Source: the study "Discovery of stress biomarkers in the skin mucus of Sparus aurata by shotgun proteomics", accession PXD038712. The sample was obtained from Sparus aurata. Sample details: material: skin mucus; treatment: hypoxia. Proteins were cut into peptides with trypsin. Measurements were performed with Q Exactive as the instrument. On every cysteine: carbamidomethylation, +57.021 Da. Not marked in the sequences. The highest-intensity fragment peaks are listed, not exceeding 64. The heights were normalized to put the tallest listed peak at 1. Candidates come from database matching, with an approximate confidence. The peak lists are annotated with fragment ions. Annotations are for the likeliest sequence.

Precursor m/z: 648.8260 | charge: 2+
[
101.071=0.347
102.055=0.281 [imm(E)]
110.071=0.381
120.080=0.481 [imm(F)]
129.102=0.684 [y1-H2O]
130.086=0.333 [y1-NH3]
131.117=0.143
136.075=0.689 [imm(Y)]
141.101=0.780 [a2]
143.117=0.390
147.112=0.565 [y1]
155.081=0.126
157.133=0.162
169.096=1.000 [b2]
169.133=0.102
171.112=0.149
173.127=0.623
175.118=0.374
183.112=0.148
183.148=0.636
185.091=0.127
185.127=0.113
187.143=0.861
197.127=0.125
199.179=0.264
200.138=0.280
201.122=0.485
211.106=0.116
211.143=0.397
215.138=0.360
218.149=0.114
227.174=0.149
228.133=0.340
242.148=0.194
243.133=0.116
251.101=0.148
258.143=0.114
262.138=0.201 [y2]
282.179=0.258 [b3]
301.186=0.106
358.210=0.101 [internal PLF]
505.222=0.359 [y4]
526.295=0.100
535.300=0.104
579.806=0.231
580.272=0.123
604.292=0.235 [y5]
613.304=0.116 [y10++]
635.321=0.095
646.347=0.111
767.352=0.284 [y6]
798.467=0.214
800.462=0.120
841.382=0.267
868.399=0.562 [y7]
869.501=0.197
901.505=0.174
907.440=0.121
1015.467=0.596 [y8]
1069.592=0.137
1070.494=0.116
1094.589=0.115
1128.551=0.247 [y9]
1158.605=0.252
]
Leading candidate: APLFTYVNEDK
P(correct): 99%
Formula: C60H89N13O19 | Precursor error: -1.8 ppm | Matched intensity: 43% | Protein match: Uridylate-specific endoribonuclease (LOC115571931, A0A671VCX5) | Position in protein: 64-74 | Species: Sparus aurata | Neutral mass: 1295.637 Da